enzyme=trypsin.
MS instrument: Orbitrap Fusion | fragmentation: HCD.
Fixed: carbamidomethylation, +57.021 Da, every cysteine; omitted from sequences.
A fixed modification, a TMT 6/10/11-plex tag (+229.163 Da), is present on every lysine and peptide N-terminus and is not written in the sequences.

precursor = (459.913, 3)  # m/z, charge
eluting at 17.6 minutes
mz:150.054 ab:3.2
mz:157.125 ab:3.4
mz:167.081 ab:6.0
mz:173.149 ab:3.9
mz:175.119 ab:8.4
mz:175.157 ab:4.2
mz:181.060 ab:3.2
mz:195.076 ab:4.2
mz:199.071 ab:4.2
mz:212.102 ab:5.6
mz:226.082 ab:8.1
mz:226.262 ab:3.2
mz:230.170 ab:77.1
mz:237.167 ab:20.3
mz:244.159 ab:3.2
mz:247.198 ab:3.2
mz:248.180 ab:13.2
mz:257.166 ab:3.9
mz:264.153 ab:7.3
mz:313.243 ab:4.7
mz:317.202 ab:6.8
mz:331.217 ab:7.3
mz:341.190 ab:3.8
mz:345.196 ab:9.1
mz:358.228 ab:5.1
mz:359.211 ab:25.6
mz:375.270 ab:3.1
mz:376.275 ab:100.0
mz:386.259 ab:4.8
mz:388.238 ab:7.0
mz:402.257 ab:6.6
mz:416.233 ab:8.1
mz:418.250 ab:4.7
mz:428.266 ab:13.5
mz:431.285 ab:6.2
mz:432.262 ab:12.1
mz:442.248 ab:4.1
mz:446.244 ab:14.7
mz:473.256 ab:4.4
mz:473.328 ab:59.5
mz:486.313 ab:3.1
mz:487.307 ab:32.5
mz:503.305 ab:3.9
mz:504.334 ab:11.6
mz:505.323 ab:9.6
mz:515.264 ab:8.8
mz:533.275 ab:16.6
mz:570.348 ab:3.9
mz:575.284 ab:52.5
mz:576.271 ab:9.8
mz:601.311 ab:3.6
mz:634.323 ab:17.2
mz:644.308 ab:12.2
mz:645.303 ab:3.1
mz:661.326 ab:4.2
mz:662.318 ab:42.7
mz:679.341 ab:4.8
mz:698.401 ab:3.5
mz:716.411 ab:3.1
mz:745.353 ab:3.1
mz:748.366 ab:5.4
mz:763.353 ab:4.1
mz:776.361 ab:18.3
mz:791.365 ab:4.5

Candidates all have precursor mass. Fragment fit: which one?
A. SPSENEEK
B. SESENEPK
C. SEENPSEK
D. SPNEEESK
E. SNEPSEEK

Answer: B

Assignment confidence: 0.99
Explained peaks: 376.28 = y1, 473.33 = y2, 237.17 = y2²⁺, 716.41 = y4, 317.20 = b1, 446.24 = b2, 533.28 = b3, 662.32 = b4, 776.36 = b5, 698.40 = y4-H2O, 515.26 = b3-H2O, 644.31 = b4-H2O, 418.25 = a2, 634.32 = a4, 748.37 = a5, 230.17 = tag ion